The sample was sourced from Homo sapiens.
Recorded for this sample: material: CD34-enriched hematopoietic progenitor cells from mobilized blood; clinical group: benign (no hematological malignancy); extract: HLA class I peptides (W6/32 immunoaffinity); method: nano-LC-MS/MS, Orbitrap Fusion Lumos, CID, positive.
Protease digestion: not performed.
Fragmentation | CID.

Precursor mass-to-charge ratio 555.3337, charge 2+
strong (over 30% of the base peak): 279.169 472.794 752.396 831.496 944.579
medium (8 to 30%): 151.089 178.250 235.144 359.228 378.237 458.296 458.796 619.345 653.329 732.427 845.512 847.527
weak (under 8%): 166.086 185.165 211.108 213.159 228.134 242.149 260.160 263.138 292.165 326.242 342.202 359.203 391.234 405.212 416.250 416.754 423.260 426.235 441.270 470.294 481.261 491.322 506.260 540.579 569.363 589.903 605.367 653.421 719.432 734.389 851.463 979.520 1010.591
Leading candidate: VYKDLLVLF
Estimated confidence: firm
PTMs: none
Molecular formula: C56H88N10O13
Matched intensity: 66%
Backbone bonds with an ion: 8 of 8
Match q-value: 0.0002
Source protein: F-box only protein 42 (FBXO42, Q6P3S6)
Position in protein: 181-189
Species: Homo sapiens
Neutral mass: 1108.653 Da
Order not fixed by the main ion series: none
Ion assignments:
166.086,y1
185.165,LV-CO internal
213.159,LV internal
235.144,a2
263.138,b2
279.169,y2
292.165,YK internal
326.242,LLV internal
342.202,DLL internal
378.237,y3
391.234,b3
416.250,b7²⁺
416.754,b7²⁺ isotope
441.270,DLLV internal
470.294,KDLL internal
472.794,b8²⁺
491.322,y4
506.260,b4
619.345,b5
719.432,y6
732.427,b6
831.496,b7
847.527,y7
944.579,b8
1010.591,y8